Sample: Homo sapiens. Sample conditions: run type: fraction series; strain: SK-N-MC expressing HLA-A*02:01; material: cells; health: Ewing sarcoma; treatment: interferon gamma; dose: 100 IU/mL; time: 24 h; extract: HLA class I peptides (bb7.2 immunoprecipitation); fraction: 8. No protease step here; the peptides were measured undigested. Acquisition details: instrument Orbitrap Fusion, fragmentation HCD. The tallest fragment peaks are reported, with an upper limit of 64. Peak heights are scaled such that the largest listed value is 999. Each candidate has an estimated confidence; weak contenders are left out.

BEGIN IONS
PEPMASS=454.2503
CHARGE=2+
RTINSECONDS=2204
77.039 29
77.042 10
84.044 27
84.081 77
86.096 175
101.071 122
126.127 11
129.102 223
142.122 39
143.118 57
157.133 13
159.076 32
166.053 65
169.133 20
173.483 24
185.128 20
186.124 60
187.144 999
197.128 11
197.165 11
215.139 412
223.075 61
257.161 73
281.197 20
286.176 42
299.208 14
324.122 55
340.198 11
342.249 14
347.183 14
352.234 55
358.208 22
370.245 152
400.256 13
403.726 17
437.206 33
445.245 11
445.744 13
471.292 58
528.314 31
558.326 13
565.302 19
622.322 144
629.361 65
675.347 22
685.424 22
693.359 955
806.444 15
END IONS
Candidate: TLAGKITGM[+15.9949] (99%)
PTMs: oxidation on M9
Molecular formula: C38H70N10O13S
Calculated mass: 906.4845 Da
Precursor error: +1.8 ppm
Explained intensity: 83%
Bond coverage: 8 of 8
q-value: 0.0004
Measured neutral mass: 906.486 Da
Ions assigned:
mz,ion
84.081,imm(K-NH3)
86.096,imm(L/I)
157.133,int. LA-CO
159.076,y2-CH4SO+
166.053,y1+
185.128,int. LA
186.124,int. GK
187.144,a2+
197.128,b2-H2O+
215.139,b2+
223.075,y2+
257.161,int. AGK
286.176,b3+
299.208,int. GKI
324.122,y3+
347.183,y7++
370.245,int. LAGK
400.256,int. GKIT
403.726,y8++
437.206,y4+
445.245,prec-H2O++
471.292,b5+
558.326,y6-CH4SO+
565.302,y5+
622.322,y6+
629.361,y7-CH4SO+
675.347,y7-H2O+
685.424,b7+
693.359,y7+
806.444,y8+